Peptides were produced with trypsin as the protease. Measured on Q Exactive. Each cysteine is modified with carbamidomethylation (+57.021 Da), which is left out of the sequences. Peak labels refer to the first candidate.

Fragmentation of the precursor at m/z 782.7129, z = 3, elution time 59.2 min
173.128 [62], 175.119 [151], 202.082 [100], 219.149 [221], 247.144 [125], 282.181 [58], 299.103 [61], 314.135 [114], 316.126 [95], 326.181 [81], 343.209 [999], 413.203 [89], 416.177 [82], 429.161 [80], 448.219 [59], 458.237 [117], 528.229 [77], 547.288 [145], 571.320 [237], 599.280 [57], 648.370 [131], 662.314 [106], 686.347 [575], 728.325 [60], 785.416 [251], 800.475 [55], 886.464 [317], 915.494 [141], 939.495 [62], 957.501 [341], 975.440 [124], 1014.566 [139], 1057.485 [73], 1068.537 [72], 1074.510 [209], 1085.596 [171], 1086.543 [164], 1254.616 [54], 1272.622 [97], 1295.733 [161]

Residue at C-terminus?
R, that is, arginine.

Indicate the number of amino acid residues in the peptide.
It contains 21 residues.

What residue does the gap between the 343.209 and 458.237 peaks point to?
A difference of 115.028 is observed; it matches aspartate (D), residue mass 115.027.

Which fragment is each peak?
175.119: y1
202.082: internal SN
219.149: a2
247.144: b2
314.135: internal DPT
316.126: internal WE
326.181: y3-NH3
343.209: y3
413.203: internal VDPT
416.177: internal SNVD
429.161: internal DPTD
448.219: b4
458.237: y4
547.288: b5
571.320: y5
599.280: internal PTDVW
662.314: b6
686.347: y6
728.325: internal PTDVWE
785.416: y7
886.464: y8
939.495: y9-H2O
957.501: y9
975.440: b9
1057.485: b10-NH3
1068.537: y10-H2O
1074.510: b10
1086.543: y10
1254.616: y11-H2O
1272.622: y11

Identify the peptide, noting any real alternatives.
FVSNVDPTDVWEATVDLDPAR, firm, 99%

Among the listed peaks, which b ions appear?
b2, b4, b5, b6, b9 and b10.

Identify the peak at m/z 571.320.
The peak at m/z 571.320 comes from y5, that is, the last 5 residues (LDPAR), charge 1+.

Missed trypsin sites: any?
Missed cleavages: none.

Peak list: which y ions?
y1, y3, y4, y5, y6, y7, y8, y9, y10 and y11.